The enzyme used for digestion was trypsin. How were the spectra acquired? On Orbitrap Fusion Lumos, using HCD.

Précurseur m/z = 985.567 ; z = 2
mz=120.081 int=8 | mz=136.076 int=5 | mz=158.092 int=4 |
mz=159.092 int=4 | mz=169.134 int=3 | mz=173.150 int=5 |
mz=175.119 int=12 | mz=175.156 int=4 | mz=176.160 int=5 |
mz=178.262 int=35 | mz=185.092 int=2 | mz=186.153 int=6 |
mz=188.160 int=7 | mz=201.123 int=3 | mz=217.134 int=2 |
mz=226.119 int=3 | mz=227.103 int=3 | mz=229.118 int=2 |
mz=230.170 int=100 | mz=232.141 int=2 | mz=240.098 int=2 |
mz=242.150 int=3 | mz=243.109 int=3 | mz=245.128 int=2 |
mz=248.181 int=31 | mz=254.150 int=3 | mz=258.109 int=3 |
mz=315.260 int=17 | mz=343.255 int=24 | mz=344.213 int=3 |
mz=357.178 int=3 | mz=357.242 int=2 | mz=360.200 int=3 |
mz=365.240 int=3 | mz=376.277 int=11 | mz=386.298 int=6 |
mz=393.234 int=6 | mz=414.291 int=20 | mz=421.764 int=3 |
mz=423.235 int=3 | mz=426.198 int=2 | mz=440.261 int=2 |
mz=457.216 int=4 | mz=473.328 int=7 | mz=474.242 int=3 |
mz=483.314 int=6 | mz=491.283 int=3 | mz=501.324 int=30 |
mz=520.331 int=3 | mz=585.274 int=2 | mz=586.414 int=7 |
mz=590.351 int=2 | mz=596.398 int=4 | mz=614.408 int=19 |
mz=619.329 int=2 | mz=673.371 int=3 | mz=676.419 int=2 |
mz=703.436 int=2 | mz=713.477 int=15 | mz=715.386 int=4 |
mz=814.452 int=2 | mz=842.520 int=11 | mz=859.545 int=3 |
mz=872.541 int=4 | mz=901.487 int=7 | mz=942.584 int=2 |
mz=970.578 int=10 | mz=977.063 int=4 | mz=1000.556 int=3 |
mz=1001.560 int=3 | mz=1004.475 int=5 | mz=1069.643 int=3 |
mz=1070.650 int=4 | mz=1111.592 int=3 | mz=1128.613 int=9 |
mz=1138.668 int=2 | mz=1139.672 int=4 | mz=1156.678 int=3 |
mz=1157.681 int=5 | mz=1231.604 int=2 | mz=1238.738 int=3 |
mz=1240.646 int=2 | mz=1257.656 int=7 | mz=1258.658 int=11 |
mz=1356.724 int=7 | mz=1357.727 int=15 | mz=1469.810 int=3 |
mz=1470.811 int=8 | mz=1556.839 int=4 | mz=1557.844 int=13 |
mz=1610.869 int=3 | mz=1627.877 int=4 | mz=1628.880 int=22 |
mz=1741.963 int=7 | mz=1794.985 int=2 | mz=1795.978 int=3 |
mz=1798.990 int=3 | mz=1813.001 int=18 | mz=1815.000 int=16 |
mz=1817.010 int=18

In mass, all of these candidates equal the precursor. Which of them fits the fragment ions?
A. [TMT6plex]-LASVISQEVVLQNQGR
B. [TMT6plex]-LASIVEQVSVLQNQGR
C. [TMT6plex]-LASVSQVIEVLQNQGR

B = [TMT6plex]-LASIVEQVSVLQNQGR. b and y ions that find a matching peak: 16 for A, 23 for B and 14 for C.

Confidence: 0.99
Identified fragments: 158.092 [y1-NH3], 175.119 [y1], 230.170 [whole tag], 232.141 [y2], 315.260 [a1], 343.255 [b1], 357.178 [internal-VEQ], 360.200 [y3], 386.298 [a2], 414.291 [b2], 457.216 [y4-NH3], 473.328 [a3], 474.242 [y4], 483.314 [b3-H2O], 501.324 [b3], 585.274 [y5-NH3], 586.414 [a4], 596.398 [b4-H2O], 614.408 [b4], 713.477 [b5], 715.386 [y6], 814.452 [y7], 842.520 [b6], 901.487 [y8], 942.584 [a7], 970.578 [b7], 1000.556 [y9], 1001.560 [y9 isotope], 1069.643 [b8], 1070.650 [b8 isotope], 1111.592 [y10-NH3], 1128.613 [y10], 1138.668 [b9-H2O], 1156.678 [b9], 1257.656 [y11], 1356.724 [y12], 1469.810 [y13], 1556.839 [y14], 1627.877 [y15]